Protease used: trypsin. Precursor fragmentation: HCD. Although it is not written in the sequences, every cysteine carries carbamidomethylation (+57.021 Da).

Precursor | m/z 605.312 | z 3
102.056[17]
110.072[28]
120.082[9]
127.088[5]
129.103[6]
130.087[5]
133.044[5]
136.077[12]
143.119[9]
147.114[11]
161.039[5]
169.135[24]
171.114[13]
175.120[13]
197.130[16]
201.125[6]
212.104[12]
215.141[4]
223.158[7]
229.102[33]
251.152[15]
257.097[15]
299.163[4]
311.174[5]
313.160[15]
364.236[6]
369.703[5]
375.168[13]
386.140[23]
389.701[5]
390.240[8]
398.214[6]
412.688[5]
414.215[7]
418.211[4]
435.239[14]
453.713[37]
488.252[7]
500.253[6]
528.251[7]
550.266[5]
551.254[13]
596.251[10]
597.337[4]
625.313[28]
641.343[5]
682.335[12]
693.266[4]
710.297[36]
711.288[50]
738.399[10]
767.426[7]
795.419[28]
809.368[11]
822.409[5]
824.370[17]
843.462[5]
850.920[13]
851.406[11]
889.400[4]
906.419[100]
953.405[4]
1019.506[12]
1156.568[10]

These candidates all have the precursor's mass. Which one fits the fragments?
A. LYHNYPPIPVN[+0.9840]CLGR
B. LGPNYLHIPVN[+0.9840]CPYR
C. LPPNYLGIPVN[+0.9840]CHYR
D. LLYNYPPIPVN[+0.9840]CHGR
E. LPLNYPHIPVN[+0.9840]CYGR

Select B (LGPNYLHIPVN[+0.9840]CPYR). The counts of b and y ions that match are 4 for A, 13 for B, 2 for C, 3 for D and 2 for E.

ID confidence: 98%
Matched peaks:
* 110.072 = H immonium
* 133.044 = C(cam) immonium
* 136.077 = Y immonium
* 143.119 = a2+
* 169.135 = int. PV-CO
* 171.114 = b2+
* 175.120 = y1+
* 197.130 = int. PV
* 212.104 = int. PN
* 223.158 = int. LH-CO
* 251.152 = int. LH
* 364.236 = int. LHI
* 375.168 = int. PNY
* 389.701 = b7-NH3++
* 398.214 = b7++
* 414.215 = int. YLH
* 418.211 = y3-NH3+
* 435.239 = y3+
* 453.713 = y7++
* 488.252 = int. PNYL
* 528.251 = b5-NH3+
* 625.313 = int. PNYLH
* 693.266 = y5-NH3+
* 710.297 = y5+
* 738.399 = int. PNYLHI
* 767.426 = a7+
* 795.419 = b7+
* 809.368 = y6+
* 822.409 = y13++
* 850.920 = y14++
* 889.400 = y7-NH3+
* 906.419 = y7+
* 1019.506 = y8+
* 1156.568 = y9+